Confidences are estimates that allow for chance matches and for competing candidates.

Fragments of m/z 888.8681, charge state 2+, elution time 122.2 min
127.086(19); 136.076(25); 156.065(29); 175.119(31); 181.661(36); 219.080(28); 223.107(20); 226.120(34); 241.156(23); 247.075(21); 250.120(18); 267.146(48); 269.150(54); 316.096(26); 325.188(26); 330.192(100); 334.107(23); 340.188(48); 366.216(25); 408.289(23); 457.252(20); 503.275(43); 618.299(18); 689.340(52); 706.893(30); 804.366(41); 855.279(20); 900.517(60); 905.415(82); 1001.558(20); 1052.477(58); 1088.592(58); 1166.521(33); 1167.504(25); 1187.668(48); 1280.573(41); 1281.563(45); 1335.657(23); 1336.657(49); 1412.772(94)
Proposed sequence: DMSYNNFTDADAAWR (99%)
Modifications: none
Monoisotopic mass: 1775.7209 Da
Intensity explained: 34%
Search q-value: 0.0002
Source protein: Bifunctional purine biosynthesis protein PurH (purH, P9WHM7)
Protein positions: 255-269
Protein's organism: Mycobacterium tuberculosis
Stretches of unproven order: D1-M2, A12-W14
Fragment annotation: 905.415: y8, 1052.477: y9, 689.340: y6, 503.275: y4, 804.366: y7, 1280.573: y11, 1166.521: y10, 175.119: y1, 219.080: a2, 316.096: b3-18, 136.076: imm Y, 334.107: b3, 247.075: b2, 618.299: y5

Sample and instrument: The sample was prepared from Mycobacterium tuberculosis H37Rv. The digest was prepared with trypsin. The instrument used was Orbitrap Eclipse.